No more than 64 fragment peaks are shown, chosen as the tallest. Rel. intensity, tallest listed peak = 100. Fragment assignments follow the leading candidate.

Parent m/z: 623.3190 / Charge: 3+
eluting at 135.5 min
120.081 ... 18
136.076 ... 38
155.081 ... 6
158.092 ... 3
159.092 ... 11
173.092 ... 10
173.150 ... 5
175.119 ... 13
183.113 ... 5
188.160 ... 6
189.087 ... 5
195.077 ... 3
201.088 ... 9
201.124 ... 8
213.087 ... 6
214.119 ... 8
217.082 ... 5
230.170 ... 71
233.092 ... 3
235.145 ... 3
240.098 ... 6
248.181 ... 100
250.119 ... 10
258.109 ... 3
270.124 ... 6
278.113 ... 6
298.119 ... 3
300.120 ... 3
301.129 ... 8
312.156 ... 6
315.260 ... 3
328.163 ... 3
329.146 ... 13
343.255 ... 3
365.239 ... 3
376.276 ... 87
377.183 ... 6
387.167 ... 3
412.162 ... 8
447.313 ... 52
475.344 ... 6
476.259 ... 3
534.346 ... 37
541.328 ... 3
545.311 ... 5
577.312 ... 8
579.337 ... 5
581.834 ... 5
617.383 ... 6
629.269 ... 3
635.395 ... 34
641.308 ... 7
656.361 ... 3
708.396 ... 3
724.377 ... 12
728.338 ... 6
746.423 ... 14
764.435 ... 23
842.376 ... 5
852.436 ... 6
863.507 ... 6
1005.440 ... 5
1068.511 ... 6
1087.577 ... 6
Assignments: y1+ +K(+229.16) = 376.276; y2+ +A = 447.313; y3+ +S = 534.346; y4+ +T = 635.395; y5+ +E = 764.435; y6+ +V = 863.507; b2+ +AE = 201.088; b3+ +Q = 329.146; b5+ +WN = 629.269; b6+ +V = 728.338; b7+ +N = 842.376; b8+ +Y = 1005.440; y4-H2O+ = 617.383; y5-H2O+ = 746.423; a2+ = 173.092; internal TS = 189.087; internal NV = 214.119; internal EQ-H2O = 240.098; internal NY-CO = 250.119; internal EQ = 258.109; internal NY = 278.113; internal WN = 301.129; internal NVN = 328.163; internal VNY = 377.183; immonium Y = 136.076; immonium W = 159.092; tag ion = 230.170
Candidate sequences:
1) AEQWNVNYVETSAK(+229.16), 99%
Modifications: a TMT 6/10/11-plex tag on K14; Calculated mass: 1866.9315 Da; Share of listed intensity explained: 62%; Bonds covered: 11 of 13; Neutral mass: 1866.935 Da; Order taken from the database: A1-E2, W4-N5

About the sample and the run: Species sampled: Homo sapiens. Sample conditions: material: lung tissue; clinical group: never-smoker lung adenocarcinoma without EGFR or ALK alteration; extract: tryptic peptides, high-pH reversed-phase fraction, global proteome; fraction: 19. Peptides were generated by digestion with trypsin. Tandem mass spectra were obtained on Q Exactive by means of HCD fragmentation.